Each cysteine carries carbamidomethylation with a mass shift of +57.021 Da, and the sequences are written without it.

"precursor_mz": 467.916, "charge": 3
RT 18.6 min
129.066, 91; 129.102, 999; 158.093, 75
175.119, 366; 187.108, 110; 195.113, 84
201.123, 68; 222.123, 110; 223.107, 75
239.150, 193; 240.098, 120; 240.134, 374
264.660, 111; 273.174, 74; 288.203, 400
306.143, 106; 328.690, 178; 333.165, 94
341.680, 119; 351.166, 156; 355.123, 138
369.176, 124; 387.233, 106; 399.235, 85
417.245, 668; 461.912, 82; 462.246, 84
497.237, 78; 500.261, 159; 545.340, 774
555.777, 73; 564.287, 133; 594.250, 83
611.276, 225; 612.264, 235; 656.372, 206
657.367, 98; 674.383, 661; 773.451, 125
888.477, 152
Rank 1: QKEQDVEKELR
Certainty: 99%
Elemental formula: C58H100N18O22
Matched intensity: 70%
Backbone bonds with an ion: 7 of 10
Residues the ladder does not order: Q1-Q4
Identified fragments: 158.093 y1-NH3; 175.119 y1; 239.150 b2-H2O; 240.134 b2-NH3; 264.660 y4-NH3²⁺; 273.174 y4²⁺; 288.203 y2; 306.143 b5-H2O²⁺; 328.690 y5-H2O²⁺; 369.176 b3-NH3; 387.233 y6²⁺; 399.235 y3-H2O; 417.245 y3; 461.912 prec-H2O³⁺; 462.246 prec-H2O³⁺ M+1; 497.237 b4-NH3; 500.261 y8-NH3²⁺; 545.340 y4; 564.287 y9-H2O²⁺; 611.276 b5-H2O; 612.264 b5-NH3; 656.372 y5-H2O; 674.383 y5; 773.451 y6; 888.477 y7

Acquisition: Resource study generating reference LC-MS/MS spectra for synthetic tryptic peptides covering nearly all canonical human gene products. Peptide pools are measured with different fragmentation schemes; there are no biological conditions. The sample: run type: standard. MS/MS fragmentation: HCD. Material: synthetic peptides.